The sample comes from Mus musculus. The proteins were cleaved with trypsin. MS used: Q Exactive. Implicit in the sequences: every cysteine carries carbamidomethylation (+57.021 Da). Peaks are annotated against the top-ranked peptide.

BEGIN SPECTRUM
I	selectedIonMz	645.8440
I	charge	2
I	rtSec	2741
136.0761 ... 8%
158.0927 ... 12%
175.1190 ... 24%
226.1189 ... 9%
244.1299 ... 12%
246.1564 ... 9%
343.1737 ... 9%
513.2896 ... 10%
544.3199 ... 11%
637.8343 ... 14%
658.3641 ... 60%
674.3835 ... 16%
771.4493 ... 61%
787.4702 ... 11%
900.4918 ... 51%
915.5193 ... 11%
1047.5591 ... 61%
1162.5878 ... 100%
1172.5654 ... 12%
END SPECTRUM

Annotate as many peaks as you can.
158.0927 [y1-NH3]; 175.1190 [y1]; 226.1189 [b2-H2O]; 244.1299 [b2]; 246.1564 [y2]; 343.1737 [y3-NH3]; 544.3199 [y5]; 658.3641 [y6]; 771.4493 [y7]; 900.4918 [y8]; 1047.5591 [y9]; 1162.5878 [y10]

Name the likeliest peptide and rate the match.
KDFELNALNAR - very high

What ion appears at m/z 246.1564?
You are looking at y2 at m/z 246.1564, which corresponds to the last 2 residues (AR), charge 1+.

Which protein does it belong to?
Myosin-7 (Myh7, Q91Z83), residues 1083 to 1093.

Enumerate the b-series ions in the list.
b2.

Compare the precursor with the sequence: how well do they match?
theoretical_mz=645.8437; error=+0.5 ppm.